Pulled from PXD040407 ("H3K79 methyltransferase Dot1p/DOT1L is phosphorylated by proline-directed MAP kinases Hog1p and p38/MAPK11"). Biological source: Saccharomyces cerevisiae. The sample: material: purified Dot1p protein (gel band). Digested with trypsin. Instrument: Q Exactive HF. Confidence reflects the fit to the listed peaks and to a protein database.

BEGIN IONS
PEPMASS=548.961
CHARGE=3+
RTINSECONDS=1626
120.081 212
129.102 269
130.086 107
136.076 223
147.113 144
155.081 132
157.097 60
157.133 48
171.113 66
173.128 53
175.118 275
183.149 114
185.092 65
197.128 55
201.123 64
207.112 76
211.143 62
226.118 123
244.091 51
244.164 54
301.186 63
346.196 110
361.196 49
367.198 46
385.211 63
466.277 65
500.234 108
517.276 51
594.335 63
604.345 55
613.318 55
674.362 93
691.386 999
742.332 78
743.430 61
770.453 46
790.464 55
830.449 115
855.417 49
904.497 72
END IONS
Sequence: LPSSLDQNVPQYKR
Certainty: secure
Modified residues: none
Molecular formula: C72H117N21O23
Calculated monoisotopic mass: 1643.8631 Da
Explained intensity: 63%
Cleavages seen: 9 of 13
Protein: E3 ubiquitin-protein ligase RSP5 (RSP5, P39940)
Order taken from the database: L1-P2, L5-D6, Y12-K13
Fragment annotation: 136.076 imm Y; 157.097 int. PS-CO; 173.128 int. SL-CO; 175.118 y1; 183.149 a2; 185.092 int. PS; 197.128 int. VP; 201.123 int. SL; 211.143 b2; 226.118 int. PQ; 244.091 int. DQ; 346.196 y5++; 367.198 b4-H2O; 385.211 b4; 466.277 y3; 500.234 int. PSSLD; 517.276 int. PQYK; 594.335 y4; 613.318 b6; 691.386 y5; 790.464 y6; 855.417 b8; 904.497 y7